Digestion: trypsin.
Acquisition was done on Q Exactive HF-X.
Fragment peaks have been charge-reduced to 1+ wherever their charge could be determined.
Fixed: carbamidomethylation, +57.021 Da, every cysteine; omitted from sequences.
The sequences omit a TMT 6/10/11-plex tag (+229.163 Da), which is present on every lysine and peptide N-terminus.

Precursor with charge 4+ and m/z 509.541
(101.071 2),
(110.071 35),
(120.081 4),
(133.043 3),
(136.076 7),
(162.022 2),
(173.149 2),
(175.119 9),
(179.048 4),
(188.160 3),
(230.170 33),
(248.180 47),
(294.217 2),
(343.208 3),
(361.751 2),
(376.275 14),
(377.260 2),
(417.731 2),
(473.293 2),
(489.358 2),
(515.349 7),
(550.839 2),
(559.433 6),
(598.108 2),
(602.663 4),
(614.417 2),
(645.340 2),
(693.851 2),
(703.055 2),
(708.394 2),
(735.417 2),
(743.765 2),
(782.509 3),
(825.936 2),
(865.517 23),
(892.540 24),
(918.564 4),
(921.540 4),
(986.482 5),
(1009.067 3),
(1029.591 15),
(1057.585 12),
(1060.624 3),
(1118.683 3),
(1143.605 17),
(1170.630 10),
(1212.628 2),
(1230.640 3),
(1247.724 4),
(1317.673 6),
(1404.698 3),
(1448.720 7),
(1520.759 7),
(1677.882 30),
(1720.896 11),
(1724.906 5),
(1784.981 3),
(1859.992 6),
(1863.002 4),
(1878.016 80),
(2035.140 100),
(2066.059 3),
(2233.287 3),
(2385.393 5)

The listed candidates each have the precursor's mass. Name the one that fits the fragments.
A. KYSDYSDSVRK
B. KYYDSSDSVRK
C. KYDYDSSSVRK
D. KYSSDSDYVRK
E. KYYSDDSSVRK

Answer: C
Matched fragment ions of the b and y series: 5 for A, 5 for B, 10 for C, 4 for D and 6 for E.

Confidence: very strong
Ion assignments: 2035.140 (parent), 230.170 (tag ion), 892.540 (y(6)), 865.517 (b(3)), 1143.605 (b(5)), 376.275 (y(1)), 1170.630 (y(8)), 136.076 (immonium Y), 1448.720 (y(10)), 515.349 (y(2)-NH3), 559.433 (a(1)), 1317.673 (b(7)), 1230.640 (b(6)), 1404.698 (b(8)), 343.208 (int(SVR)), 693.851 (b(8)-H2O(2+)), 294.217 (b(1)(2+)), 614.417 (y(3)-NH3), 1212.628 (b(6)-H2O)